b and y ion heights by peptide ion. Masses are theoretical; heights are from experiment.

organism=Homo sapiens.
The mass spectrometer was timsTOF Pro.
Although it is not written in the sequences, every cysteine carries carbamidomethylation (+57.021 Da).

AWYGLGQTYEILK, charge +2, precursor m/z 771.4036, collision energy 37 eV
258.124 50 b2
260.197 62 y2
373.281 100 y3
421.187 31 b3
478.208 27 b4
502.324 31 y4
591.293 26 b5
648.314 29 b6
665.387 33 y5
766.435 45 y6
776.373 19 b7
894.493 9 y7
951.515 46 y8
1064.599 10 y9
1121.620 21 y10
1169.526 22 b10
1282.610 18 b11
1284.683 4 y11

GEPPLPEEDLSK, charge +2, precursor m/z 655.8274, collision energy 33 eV
284.124 100 b3
381.177 83 b4
462.256 79 y4
494.261 51 b5
591.298 89 y5
720.341 66 y6
817.394 100 y7
849.399 56 b8
930.478 47 y8
964.426 71 b9
1027.531 68 y9
1124.583 87 y10

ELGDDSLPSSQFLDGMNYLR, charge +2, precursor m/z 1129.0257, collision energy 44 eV
415.182 58 b4
451.266 65 y3
530.209 16 b5
565.309 69 y4
617.241 100 b6
696.350 33 y5
730.325 76 b7
753.371 96 y6
827.378 68 b8
868.398 65 y7
914.410 32 b9
981.482 75 y8
1128.551 51 y9
1129.501 73 b11
1343.641 22 y11
1527.726 66 y13

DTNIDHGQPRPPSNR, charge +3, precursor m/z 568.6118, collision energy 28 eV
331.125 93 b3
412.230 62 y7++
504.770 100 y9++
567.768 91 b10++
570.299 77 y5
573.300 87 y10++
630.813 82 y11++
687.355 96 y12++
696.295 21 b6
744.377 76 y13++
881.375 54 b8
1008.533 65 y9

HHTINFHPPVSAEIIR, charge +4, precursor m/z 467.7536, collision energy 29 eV
275.125 64 b2
288.203 36 y2
302.154 37 b5++
401.287 47 y3
444.217 50 b7++
491.290 71 y9++
492.744 100 b8++
530.330 61 y4
601.367 54 y5
603.300 38 b5
688.399 35 y6
734.360 36 b13++
750.368 44 b6
887.427 28 b7
981.573 23 y9

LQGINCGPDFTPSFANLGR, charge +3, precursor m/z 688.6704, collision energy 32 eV
530.305 39 y5
677.373 78 y6
743.350 68 b7
764.405 63 y7
769.856 84 y14++
861.458 100 y8
1102.499 62 b10

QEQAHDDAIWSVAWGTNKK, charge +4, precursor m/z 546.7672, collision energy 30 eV
275.208 39 y2
367.203 73 y6++
389.251 34 y3
402.722 57 y7++
448.181 30 b8++
490.298 100 y4
495.772 53 y9++
547.320 68 y5
594.263 29 b5
597.762 47 b10++
641.278 55 b11++
709.290 55 b6
733.399 85 y6
804.436 37 y7
824.317 42 b7
895.354 24 b8
903.505 75 y8
990.537 6 y9
1008.438 28 b9
1176.616 59 y10

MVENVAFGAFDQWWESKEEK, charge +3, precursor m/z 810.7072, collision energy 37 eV
231.116 100 b2
276.155 47 y2
360.159 53 b3
405.198 54 y3
474.202 37 b4
533.293 27 y4
561.267 50 y8++
573.270 36 b5
620.325 48 y5
644.307 73 b6
749.368 50 y6
756.344 42 y11++
791.862 53 y12++
820.373 57 y13++
848.397 34 b8
893.907 24 y14++
929.426 39 y15++
935.447 30 y7
978.960 56 y16++
1035.981 63 y17++
1066.503 23 b10
1100.503 42 y18++
1121.526 31 y8

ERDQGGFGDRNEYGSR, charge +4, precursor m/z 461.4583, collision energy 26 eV
262.151 66 y2
319.172 38 y3
401.178 41 b3
441.215 48 y7++
482.236 26 y4
498.728 62 y8++
527.239 39 y9++
529.237 37 b4
586.258 16 b5
600.773 100 y10++
629.284 47 y11++
643.279 68 b6
657.795 53 y12++
725.321 54 y6